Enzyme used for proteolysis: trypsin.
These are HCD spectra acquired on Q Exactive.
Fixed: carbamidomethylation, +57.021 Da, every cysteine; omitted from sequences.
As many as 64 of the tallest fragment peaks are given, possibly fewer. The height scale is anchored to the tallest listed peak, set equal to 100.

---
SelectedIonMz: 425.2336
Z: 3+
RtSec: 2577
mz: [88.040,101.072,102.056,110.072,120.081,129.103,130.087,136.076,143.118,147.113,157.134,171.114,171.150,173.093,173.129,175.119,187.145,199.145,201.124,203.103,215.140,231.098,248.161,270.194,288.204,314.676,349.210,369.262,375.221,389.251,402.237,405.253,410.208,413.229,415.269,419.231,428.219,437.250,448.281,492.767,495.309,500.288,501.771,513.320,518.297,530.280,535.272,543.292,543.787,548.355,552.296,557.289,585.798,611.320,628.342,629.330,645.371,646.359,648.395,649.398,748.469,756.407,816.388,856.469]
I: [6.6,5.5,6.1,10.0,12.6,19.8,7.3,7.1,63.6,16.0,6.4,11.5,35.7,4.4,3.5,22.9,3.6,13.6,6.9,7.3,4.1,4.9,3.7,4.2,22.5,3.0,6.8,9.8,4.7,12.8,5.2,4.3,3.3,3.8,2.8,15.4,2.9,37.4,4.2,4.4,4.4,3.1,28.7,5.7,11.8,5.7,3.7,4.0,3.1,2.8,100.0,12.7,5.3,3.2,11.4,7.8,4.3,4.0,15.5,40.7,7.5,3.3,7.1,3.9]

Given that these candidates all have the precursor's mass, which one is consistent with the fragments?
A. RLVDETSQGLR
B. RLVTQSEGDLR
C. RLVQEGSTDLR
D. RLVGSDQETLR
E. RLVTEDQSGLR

Selected: D, RLVGSDQETLR. Count the b and y ions that match: 4 for A, 4 for B, 4 for C, 11 for D and 4 for E.

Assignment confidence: secure
Ions assigned: y1 (175.119) | y2 (288.204) | y3 (389.251) | y4 (518.297) | y5 (646.359) | b2 (270.194) | b3 (369.262) | b5 (513.320) | b6 (628.342) | b6^2 (314.676) | b7 (756.407) | y4-H2O (500.288) | y5-NH3 (629.330) | b5-H2O (495.309) | b5-H2O^2 (248.161) | b6-NH3 (611.320) | prec-H2O^3 (419.231) | Imm-D (88.040) | Imm-Q (101.072) | Imm-E (102.056)